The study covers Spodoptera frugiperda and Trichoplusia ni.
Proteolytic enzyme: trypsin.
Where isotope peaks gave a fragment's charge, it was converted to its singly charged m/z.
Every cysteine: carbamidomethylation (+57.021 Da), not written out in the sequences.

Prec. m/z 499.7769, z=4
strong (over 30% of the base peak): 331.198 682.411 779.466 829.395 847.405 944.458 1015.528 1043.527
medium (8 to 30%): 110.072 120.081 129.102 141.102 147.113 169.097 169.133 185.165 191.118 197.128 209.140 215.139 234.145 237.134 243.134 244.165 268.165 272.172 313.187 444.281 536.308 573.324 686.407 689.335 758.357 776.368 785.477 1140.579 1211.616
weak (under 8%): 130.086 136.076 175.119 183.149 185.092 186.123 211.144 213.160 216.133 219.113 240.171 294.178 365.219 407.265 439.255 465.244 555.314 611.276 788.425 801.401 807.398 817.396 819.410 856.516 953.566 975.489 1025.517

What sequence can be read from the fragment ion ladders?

The precursor ion (m/z 499.7769, charge 4+) has a neutral mass of 1995.078 Da.

y ions: C-terminus first, starting mass water plus a proton (19.018):
y1 147.113: +128.095 = K
y2 234.145: +87.032 = S
y3 331.198: +97.053 = P
y4 444.281: +113.083 = L/I
y5 573.324: +129.043 = E
y6 686.407: +113.083 = L/I
y7 785.477: +99.070 = V
y8 856.516: +71.039 = A
y9 953.566: +97.050 = P
Final y -> MH+: 1042.52 = an unresolved gap

b series from the N-terminal end, starting value H+ (1.007):
b2 237.134: +236.127 = a gap that may be H + V (this step gives no order)
b4 465.244: +228.110 = a gap that may be D + L/I, or E + V, or M + P (this step gives no order)
b6 689.335: +224.091 = a gap that may be H + S (this step gives no order)
b7 776.368: +87.033 = S
b8 847.405: +71.037 = A
b9 944.458: +97.053 = P
b10 1043.527: +99.069 = V
b11 1140.579: +97.052 = P
b12 1211.616: +71.037 = A

Reading, N- to C-terminus: (236.127 Da)(228.110 Da)(224.091 Da)SAPVPAVLELPSK (unresolved stretches are given as masses). Read L as L or I.

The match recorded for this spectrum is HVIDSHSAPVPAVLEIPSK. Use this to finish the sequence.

The gap of 236.127 is HV, calculated 236.127.
The gap of 228.110 is ID, calculated 228.111.
The gap of 224.091 is SH, calculated 224.091.
The peptide's calculated mass is 1995.079 Da.

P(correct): 0.99
Matched peaks:
110.072	H immonium
129.102	y1-H2O
130.086	y1-NH3
141.102	int AP-CO
147.113	y1
169.097	int AP
169.133	int PV-CO
183.149	int IP-CO
185.092	int PS
185.165	int VI-CO
197.128	int PV
209.140	a2
211.144	int IP
213.160	int VI
215.139	int LE-CO
216.133	y2-H2O
234.145	y2
237.134	b2
243.134	int LE
268.165	int APV
313.187	y3-H2O
331.198	y3
365.219	int APVP
444.281	y4
465.244	b4
555.314	y5-H2O
573.324	y5
686.407	y6
689.335	b6
758.357	b7-H2O
776.368	b7
785.477	y7
819.410	a8
829.395	b8-H2O
847.405	b8
856.516	y8
944.458	b9
953.566	y9
1015.528	a10
1025.517	b10-H2O
1043.527	b10
1140.579	b11
1211.616	b12